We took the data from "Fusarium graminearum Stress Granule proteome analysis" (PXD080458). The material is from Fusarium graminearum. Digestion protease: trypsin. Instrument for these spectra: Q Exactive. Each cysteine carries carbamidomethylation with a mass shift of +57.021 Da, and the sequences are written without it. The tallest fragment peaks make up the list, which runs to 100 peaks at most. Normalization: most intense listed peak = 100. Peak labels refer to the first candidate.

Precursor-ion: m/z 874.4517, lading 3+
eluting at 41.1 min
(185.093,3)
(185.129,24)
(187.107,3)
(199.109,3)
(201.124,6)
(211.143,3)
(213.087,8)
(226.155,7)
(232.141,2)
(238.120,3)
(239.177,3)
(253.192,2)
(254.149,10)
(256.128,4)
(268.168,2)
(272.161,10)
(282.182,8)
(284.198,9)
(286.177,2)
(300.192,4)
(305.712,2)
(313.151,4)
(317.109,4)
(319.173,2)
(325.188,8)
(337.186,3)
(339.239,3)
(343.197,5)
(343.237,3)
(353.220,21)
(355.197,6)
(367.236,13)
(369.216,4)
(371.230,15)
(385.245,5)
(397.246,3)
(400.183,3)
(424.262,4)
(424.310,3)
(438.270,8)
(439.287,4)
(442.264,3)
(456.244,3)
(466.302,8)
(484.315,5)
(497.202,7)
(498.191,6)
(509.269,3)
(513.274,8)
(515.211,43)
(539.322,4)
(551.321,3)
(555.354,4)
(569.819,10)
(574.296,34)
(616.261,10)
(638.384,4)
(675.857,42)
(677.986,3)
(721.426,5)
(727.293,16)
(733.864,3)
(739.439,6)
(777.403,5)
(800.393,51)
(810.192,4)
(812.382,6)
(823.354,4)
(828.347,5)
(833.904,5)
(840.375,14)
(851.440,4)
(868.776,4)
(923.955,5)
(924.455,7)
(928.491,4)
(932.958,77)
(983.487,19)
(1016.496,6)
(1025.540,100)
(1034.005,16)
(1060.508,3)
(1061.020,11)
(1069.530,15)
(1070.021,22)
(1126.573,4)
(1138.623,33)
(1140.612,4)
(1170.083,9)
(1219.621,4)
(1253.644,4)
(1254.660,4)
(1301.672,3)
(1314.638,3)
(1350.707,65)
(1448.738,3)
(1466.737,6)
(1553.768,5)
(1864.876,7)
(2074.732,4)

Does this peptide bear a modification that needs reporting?
Negative.

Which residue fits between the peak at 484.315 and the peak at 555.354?
A residue mass of 71.037, that of alanine (A), matches the observed gap of 71.039.

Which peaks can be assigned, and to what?
y10+ = 1025.54 | y18++ = 932.96 | y13+ = 1350.71 | y8+ = 800.39 | int PTNSD = 515.21 | y13++ = 675.86 | y6+ = 574.30 | y11+ = 1138.62 | b2+ = 185.13 | b4-H2O+ = 353.22 | y19++ = 983.49 | y20++ = 1034.01 | b4+ = 371.23 | y21++ = 1069.53 | y21-NH3++ = 1061.02 | y11++ = 569.82 | int SLA-H2O = 254.15 | int SLA = 272.16 | b3+ = 284.20 | int LVS-H2O = 282.18 | y10++ = 513.27 | int DP = 213.09 | b5-H2O+ = 466.30 | int PK = 226.16 | y18-H2O++ M+1 = 924.46 | int KPE = 355.20 | b8-H2O+ = 739.44 | int SL = 201.12 | b5+ = 484.32 | y18-H2O++ = 923.96 | y16++ = 833.90 | y9+ = 928.49 | int NSD = 317.11 | int PTN = 313.15 | int PSA = 256.13 | b7-H2O+ = 638.38 | int LVS = 300.19 | y12+ = 1253.64 | parent-NH3+++ = 868.78 | b6+ = 555.35 | int IPK = 339.24 | int TP = 199.11 | int IP = 211.14 | int PTNS = 400.18 | int PS = 185.09 | a4+ = 343.24 | int KPE-H2O = 337.19 | int PSA-H2O = 238.12 | int VS = 187.11 | int PDIPK = 551.32 | int LAT-H2O = 268.17 | y2+ = 232.14 | int LAT = 286.18 | y3+ = 319.17

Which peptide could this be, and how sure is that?
ALVSLATTPTNSDPDIPKPEPSASGR
P(correct): 99%

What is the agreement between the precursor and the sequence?
The m/z should be 874.4521 in theory, so the error is -0.4 ppm.